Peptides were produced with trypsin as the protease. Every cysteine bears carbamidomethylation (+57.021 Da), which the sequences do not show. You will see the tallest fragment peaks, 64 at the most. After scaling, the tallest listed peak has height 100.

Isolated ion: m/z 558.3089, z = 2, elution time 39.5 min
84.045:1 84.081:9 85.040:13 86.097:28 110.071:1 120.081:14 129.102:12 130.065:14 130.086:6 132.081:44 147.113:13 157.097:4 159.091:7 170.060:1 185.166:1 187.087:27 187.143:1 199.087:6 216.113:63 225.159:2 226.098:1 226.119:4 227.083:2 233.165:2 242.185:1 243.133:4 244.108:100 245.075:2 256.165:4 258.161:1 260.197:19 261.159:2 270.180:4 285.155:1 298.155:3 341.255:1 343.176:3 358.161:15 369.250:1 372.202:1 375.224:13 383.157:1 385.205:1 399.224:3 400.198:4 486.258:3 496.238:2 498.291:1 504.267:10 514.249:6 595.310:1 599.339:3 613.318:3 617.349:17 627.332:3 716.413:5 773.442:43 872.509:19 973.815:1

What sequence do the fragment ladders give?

For the precursor at m/z 558.3089 in charge state 2+, the neutral mass is 1114.603 Da.

y ladder from the C-terminus, baseline water + proton = 19.018:
y1 147.113: +128.095 = K
y2 260.197: +113.084 = L/I
y3 375.224: +115.027 = D
y4 504.267: +129.043 = E
y5 617.349: +113.082 = L/I
y6 716.413: +99.064 = V
y7 773.442: +57.029 = G
y8 872.509: +99.067 = V
Taking the last y ion from MH+ leaves 243.10 = maybe D + Q, or E + N, or G + W; order not shown

b-ion ladder, read starting at the N-terminus, from a single proton (1.007):
b2 244.108: +243.101 = maybe D + Q, or E + N, or G + W; order not shown
b3 343.176: +99.068 = V
b4 400.198: +57.022 = G

These steps get as far as [gap 243.101]VGVLEDLK, leaving the gaps open. Any L could be I.

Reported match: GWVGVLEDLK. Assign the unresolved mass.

- GW: calculated 243.101, observed 243.101
Calculated mass 1114.602 Da; observed 1114.603 Da.

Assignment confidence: high
Peaks accounted for: 147.11 [y1], 260.20 [y2], 375.22 [y3], 504.27 [y4], 617.35 [y5], 716.41 [y6], 773.44 [y7], 872.51 [y8], 244.11 [b2], 343.18 [b3], 400.20 [b4], 129.10 [y1-H2O], 130.09 [y1-NH3], 242.19 [y2-H2O], 486.26 [y4-H2O], 599.34 [y5-H2O], 226.10 [b2-H2O], 216.11 [a2], 372.20 [a4], 157.10 [int VG], 243.13 [int LE], 245.08 [int ED], 256.17 [int VGV], 270.18 [int GVL], 358.16 [int LED], 369.25 [int VGVL], 399.22 [int GVLE], 84.05 [imm E-H2O], 84.08 [imm K-NH3], 86.10 [imm L/I], 159.09 [imm W]